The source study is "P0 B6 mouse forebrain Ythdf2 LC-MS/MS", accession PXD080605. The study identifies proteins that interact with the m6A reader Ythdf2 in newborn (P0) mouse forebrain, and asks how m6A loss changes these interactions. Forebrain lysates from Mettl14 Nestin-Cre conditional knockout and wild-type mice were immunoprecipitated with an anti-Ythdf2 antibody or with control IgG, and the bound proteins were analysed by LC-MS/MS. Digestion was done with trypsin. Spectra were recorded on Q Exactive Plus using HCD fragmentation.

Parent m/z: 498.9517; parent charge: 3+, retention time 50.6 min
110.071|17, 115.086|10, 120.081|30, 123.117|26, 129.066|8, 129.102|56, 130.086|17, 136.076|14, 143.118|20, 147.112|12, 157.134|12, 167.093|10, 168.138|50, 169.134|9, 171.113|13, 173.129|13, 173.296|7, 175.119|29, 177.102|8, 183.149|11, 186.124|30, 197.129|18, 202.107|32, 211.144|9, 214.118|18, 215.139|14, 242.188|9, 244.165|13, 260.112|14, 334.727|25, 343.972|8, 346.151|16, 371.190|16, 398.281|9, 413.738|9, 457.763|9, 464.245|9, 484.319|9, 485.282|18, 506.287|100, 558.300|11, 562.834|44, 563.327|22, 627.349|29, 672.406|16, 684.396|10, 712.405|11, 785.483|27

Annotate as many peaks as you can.
y(1) (175.12) | y(5) (558.30) | y(8)++ (457.76) | y(9)++ (506.29) | y(10)++ (562.83) | y(11)++ (627.35) | y(13)++ (712.41) | b(2) (129.07) | b(4) (371.19) | b(6)-H2O (563.33)

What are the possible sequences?
AGLELPLSRPQSAR (confidence 0.99)

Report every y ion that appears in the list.
y1, y5, y8, y9, y10, y11 and y13.

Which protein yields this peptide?
Adenomatous polyposis coli protein 2 (Apc2, Q9Z1K7), residues 1447 to 1460.

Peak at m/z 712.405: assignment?
That peak, m/z 712.405, is y(13)++: the last 13 residues (GLELPLSRPQSAR), charge 2+.